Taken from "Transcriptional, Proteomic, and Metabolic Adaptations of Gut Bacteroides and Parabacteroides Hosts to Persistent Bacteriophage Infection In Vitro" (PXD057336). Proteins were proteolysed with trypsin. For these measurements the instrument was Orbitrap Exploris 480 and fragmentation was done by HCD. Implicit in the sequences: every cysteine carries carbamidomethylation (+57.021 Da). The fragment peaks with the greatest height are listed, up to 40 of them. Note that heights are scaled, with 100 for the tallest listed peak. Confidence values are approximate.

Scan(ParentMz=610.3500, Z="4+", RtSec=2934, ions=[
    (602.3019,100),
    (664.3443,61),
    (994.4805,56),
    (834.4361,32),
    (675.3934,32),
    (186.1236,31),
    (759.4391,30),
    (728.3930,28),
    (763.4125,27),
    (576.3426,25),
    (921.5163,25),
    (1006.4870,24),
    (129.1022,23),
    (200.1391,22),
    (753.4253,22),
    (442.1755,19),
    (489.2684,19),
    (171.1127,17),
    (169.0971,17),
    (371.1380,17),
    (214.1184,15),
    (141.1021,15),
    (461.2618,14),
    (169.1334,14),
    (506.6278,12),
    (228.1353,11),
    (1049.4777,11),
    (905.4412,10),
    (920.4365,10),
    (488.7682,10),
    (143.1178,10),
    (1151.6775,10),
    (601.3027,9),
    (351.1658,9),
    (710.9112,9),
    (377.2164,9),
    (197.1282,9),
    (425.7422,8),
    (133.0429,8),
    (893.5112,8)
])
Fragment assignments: nothing assigned
Call: unassigned
Neutral mass: 2437.371 Da